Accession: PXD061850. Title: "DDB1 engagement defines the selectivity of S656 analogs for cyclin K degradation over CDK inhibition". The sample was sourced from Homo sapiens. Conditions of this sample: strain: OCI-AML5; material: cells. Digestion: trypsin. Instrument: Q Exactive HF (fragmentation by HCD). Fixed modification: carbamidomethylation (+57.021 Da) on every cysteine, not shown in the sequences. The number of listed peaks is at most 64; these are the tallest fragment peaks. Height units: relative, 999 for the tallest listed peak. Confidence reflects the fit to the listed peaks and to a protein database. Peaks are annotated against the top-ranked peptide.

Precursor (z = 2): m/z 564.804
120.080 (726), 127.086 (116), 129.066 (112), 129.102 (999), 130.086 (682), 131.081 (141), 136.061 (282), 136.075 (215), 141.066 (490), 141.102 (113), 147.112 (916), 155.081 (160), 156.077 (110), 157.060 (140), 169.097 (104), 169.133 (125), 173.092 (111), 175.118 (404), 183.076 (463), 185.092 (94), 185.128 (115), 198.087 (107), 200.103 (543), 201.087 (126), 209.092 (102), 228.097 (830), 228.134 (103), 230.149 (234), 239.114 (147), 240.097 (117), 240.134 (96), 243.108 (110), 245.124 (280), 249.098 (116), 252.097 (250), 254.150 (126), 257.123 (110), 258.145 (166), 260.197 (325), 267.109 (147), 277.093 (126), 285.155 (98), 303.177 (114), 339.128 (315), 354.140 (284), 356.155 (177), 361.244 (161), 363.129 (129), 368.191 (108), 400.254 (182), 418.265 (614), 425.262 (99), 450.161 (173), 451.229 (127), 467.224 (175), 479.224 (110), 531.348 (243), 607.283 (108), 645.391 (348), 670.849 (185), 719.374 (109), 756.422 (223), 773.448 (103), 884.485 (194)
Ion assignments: y1-18 = 129.10 | y1-17 = 130.09 | y1 = 147.11 | a2 = 200.10 | b2 = 228.10 | y2 = 260.20 | internal-NLG = 285.16 | b3-17 = 339.13 | b3 = 356.16 | y3 = 361.24 | y4-18 = 400.25 | y4 = 418.27 | y5 = 531.35 | y6 = 645.39 | y7-17 = 756.42 | y7 = 773.45 | y8-17 = 884.49
Candidates:
1. [Delta:H(2)C(2)]-SNQQNLGTIK [strong, 85%]
PTMs: an acetaldehyde adduct on the N-terminus; Calculated monoisotopic mass: 1127.5935 Da; Bond coverage: 8 of 9; From protein: Ribonucleoside-diphosphate reductase large subunit (RRM1, P23921); Protein positions: 415-424; Neutral mass: 1127.593 Da; Order not fixed by the main ion series: S1-N2